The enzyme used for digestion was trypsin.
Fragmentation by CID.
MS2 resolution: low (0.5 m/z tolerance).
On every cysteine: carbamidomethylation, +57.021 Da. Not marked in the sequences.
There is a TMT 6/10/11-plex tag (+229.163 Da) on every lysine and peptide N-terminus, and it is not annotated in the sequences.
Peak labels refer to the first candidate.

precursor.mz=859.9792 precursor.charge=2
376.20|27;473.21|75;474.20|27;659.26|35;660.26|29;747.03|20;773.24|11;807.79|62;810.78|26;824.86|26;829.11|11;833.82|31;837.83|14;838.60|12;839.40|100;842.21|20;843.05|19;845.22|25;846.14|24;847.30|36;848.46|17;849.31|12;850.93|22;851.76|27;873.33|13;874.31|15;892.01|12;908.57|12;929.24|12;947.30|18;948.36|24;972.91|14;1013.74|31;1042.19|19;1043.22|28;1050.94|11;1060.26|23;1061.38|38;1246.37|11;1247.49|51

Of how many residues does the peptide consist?
Residue count: 10.

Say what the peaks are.
376.20 [y1] | 473.21 [y2] | 659.26 [y3] | 873.33 [y5] | 747.03 [b4] | 947.30 [b6] | 1060.26 [b7] | 1246.37 [b8] | 929.24 [b6-H2O] | 850.93 [parent-H2O++] | 474.20 [y2 isotope]

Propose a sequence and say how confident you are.
DWSEVTIWPK
Assignment confidence: 99%
Could also be: none close

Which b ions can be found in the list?
b4, b6, b7 and b8.